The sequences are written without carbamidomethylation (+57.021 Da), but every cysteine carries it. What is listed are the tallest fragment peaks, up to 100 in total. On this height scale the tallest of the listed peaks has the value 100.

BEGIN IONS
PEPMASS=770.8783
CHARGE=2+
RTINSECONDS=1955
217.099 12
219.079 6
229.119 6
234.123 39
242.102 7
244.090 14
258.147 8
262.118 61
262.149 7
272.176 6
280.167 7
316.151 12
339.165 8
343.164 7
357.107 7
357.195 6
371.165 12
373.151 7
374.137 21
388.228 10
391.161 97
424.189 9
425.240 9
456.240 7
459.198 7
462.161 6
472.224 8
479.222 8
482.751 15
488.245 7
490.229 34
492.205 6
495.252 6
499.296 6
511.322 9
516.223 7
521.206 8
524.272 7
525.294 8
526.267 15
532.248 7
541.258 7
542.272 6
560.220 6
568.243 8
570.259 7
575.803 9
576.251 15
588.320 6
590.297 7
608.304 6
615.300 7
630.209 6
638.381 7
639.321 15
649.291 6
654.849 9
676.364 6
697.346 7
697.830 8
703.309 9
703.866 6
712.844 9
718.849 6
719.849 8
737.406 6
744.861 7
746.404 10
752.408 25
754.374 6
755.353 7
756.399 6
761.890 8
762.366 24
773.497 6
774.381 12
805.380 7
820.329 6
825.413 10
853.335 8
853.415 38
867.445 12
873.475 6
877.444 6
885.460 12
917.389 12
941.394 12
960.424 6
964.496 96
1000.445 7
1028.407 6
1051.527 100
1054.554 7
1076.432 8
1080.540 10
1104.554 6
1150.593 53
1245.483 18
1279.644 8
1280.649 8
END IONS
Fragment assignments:
* 388.228 = y3
* 525.294 = y4
* 752.408 = y6
* 867.445 = y7
* 964.496 = y8
* 482.751 = y8 2+
* 1051.527 = y9
* 526.267 = y9 2+
* 1150.593 = y10
* 575.803 = y10 2+
* 1279.644 = y11
* 262.118 = b2
* 391.161 = b3
* 490.229 = b4
* 373.151 = b3-H2O
* 374.137 = b3-NH3
* 472.224 = b4-H2O
* 234.123 = a2
* 762.366 = p-NH3 2+
* 229.119 = internal EV
* 316.151 = internal EVS
* 343.164 = internal DIN
* 1280.649 = y11 isotope
Proposed peptide: NFEVSPDINHVNR
Est. probability: 99%
Next best: n/a
Mods: none; Formula: C66H101N21O22; Calculated mass: 1539.7430 Da; Bonds covered: 8 of 12; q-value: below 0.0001; Neutral mass: 1539.742 Da; Stretches of unproven order: N1-F2, I8-N9, V11-R13

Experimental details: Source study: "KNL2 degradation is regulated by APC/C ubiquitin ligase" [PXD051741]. The biological source of the sample is Arabidopsis thaliana. Sample conditions: extract: IgG bead affinity purification, in-gel tryptic digest. The peptides come from proteins digested with trypsin. Run on maXis.